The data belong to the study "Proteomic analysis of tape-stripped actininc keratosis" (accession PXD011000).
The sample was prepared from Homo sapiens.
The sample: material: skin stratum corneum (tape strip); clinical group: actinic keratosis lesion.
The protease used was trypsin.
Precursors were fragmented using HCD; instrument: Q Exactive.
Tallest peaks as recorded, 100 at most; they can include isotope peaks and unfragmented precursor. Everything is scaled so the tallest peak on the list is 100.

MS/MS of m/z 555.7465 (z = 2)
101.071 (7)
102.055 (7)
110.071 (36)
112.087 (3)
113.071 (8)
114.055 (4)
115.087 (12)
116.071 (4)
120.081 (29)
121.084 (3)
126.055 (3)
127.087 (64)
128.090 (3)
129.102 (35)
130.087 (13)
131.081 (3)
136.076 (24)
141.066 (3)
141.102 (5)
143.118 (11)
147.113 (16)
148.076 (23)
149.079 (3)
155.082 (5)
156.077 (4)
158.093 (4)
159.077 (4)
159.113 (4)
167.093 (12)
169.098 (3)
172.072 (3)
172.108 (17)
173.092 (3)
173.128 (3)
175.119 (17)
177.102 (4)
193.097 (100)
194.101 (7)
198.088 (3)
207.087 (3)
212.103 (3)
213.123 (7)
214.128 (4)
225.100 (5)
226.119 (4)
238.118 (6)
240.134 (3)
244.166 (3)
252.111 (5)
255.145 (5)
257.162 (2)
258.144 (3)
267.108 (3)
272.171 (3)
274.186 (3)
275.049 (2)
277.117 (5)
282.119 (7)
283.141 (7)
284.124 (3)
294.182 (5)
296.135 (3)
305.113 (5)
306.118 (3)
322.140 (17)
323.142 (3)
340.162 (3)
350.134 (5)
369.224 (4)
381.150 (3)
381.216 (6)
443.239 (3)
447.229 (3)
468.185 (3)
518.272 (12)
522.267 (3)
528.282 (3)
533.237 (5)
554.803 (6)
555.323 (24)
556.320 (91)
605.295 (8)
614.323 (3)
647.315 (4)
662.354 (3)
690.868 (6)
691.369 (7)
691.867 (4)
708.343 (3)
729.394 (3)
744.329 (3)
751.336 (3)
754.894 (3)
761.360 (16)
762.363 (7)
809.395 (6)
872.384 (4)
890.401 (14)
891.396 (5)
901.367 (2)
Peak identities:
| m/z | ion |
|---|---|
| 147.113 | y1 +K |
| 294.182 | y2 +F |
| 381.216 | y3 +S |
| 518.272 | y4 +H |
| 647.315 | y5 +E |
| 761.360 | y6 +N |
| 890.401 | y7 +E |
| 350.134 | b2 +(+57.02)-YE |
| 129.102 | y1-H2O |
| 130.087 | y1-NH3 |
| 744.329 | y6-NH3 |
| 872.384 | y7-H2O |
| 193.097 | a1 |
| 322.140 | a2 |
| 381.150 | internal NEH |
| 468.185 | internal NEHS |
| 102.055 | imm. E |
| 110.071 | imm. H |
| 120.081 | imm. F |
| 136.076 | imm. Y |
| 121.084 | imm. F M+1 |
| 194.101 | a1 M+1 |
| 323.142 | a2 M+1 |
| 762.363 | y6 M+1 |
What it could be:
- (+57.02)-YENEHSFK (85%)
Modifications: carbamidomethylation on the N-terminus
Theoretical neutral mass: 1109.4778 Da
Error: +0.6 ppm
Share of listed intensity explained: 41%
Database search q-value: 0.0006
Protein match: Keratin, type I cytoskeletal 23 (KRT23, Q9C075)
Organism: Homo sapiens
Order taken from the database: none